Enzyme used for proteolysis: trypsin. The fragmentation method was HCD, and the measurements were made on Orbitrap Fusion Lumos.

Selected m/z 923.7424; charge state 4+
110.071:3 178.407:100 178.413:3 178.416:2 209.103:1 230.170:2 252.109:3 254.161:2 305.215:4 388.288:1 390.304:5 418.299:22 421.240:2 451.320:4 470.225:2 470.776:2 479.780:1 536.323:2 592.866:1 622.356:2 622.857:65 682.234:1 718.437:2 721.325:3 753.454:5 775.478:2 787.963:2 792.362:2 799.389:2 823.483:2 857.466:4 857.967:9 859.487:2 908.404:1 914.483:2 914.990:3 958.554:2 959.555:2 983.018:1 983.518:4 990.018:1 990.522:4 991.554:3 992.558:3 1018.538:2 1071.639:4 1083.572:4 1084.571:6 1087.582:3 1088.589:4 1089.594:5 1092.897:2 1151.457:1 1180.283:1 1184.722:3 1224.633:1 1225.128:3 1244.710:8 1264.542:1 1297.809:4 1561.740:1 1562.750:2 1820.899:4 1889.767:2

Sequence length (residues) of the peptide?
The peptide is 27 residues long.

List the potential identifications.
[+304.2071]-IPEQSVLLLHAC[+47.9847]AHNPTGVDPRPEQWK[+304.2071]
Est. probability: 0.90

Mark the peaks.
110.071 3 imm. H
178.407 100 ?
178.413 3 ?
178.416 2 ?
209.103 1 ?
230.170 2 ?
252.109 3 ?
254.161 2 ?
305.215 4 whole tag
388.288 1 ?
390.304 5 a1
418.299 22 b1
421.240 2 ?
451.320 4 y1
470.225 2 PTGVD internal
470.776 2 ?
479.780 1 ?
536.323 2 ?
592.866 1 ?
622.356 2 ?
622.857 65 y7²⁺
682.234 1 ?
718.437 2 ?
721.325 3 ?
753.454 5 b11²⁺
775.478 2 ?
787.963 2 ?
792.362 2 ?
799.389 2 ?
823.483 2 ?
857.466 4 y12²⁺
857.967 9 ?
859.487 2 b5
908.404 1 ?
914.483 2 y13²⁺
914.990 3 y13²⁺ M+1
958.554 2 b6
959.555 2 b6 M+1
983.018 1 y14²⁺
983.518 4 ?
990.018 1 b15²⁺
990.522 4 ?
991.554 3 y5
992.558 3 y5 M+1
1018.538 2 y15²⁺
1071.639 4 b7
1083.572 4 ?
1084.571 6 ?
1087.582 3 ?
1088.589 4 ?
1089.594 5 ?
1092.897 2 ?
1151.457 1 ?
1180.283 1 ?
1184.722 3 b8
1224.633 1 b20²⁺
1225.128 3 b20²⁺ M+1
1244.710 8 y7
1264.542 1 ?
1297.809 4 b9
1561.740 1 ?
1562.750 2 ?
1820.899 4 ?
1889.767 2 ?

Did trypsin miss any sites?
No, none.

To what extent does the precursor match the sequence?
Compared with the calculated m/z (923.7432), the error amounts to -0.9 ppm.